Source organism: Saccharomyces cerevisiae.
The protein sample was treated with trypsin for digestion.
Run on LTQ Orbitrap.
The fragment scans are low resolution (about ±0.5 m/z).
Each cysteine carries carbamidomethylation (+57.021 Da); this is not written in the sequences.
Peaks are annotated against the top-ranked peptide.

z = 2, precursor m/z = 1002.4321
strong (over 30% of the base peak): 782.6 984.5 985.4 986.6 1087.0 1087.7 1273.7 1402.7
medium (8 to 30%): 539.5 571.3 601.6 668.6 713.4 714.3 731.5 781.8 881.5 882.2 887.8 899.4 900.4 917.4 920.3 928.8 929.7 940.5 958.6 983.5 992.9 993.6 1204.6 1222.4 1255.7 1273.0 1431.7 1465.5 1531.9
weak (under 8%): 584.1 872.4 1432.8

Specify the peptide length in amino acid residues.
18 residues in total.

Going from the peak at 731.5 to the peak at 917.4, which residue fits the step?
Difference 185.9, in line with tryptophan (W) (residue mass 186.1).

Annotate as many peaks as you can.
* 539.5 = y5
* 668.6 = y6 +E
* 782.6 = y7 +N
* 929.7 = y8 +F
* 986.6 = y9 +G
* 1087.7 = y10 +T
* 1273.7 = y11 +W
* 1402.7 = y12 +E
* 1531.9 = y13 +E
* 731.5 = b7
* 917.4 = b8 +W
* 1222.4 = b11 +TGF
* 1465.5 = b13 +NE
* 1255.7 = y11-H2O
* 584.1 = b6-H2O
* 713.4 = b7-H2O
* 899.4 = b8-H2O
* 900.4 = b8-NH3
* 1204.6 = b11-H2O

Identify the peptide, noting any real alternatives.
GGDNEEEWTGFNEGSLEK[Label:13C(6)] [almost certain, 99%]

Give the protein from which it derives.
27S pre-rRNA (guanosine(2922)-2'-O)-methyltransferase (SPB1, P25582), residues 491 to 508.

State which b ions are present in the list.
b7, b8, b11 and b13.

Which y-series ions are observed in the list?
y5, y6, y7, y8, y9, y10, y11, y12 and y13.